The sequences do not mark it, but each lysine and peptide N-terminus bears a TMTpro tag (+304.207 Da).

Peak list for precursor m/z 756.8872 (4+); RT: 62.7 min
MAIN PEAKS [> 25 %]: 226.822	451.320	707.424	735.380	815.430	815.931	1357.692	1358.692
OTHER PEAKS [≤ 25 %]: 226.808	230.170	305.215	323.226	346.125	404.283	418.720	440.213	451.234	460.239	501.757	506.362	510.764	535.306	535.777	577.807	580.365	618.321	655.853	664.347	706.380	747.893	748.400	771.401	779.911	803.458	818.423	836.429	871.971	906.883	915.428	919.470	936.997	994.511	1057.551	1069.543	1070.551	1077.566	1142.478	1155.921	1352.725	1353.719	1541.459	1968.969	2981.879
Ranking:
1) TEQ(+0.98)ATTTDELAFTRPYGEQEK: 99%
Backbone bonds with an ion: 13 of 20; Observed mass: 3023.520 Da; Order taken from the database: T1-E2, T6-E9, Y16-Q19
Peak identities:
815.931,y(11)++ isotope
815.430,y(11)++
451.320,y(1)
735.380,b(4)
779.911,y(10)++
771.401,y(10)-NH3++
836.429,b(5)
664.347,b(3)
871.971,y(12)++
535.306,b(2)
706.380,y(9)++
818.423,b(5)-H2O
305.215,whole tag
655.853,y(8)++
580.365,y(2)
919.470,b(6)-H2O
1057.551,y(6)
577.807,y(7)++
346.125,TDE internal
1968.969,y(14)-H2O

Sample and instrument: The peptides come from proteins digested with trypsin. The peptides were measured on Orbitrap Fusion Lumos.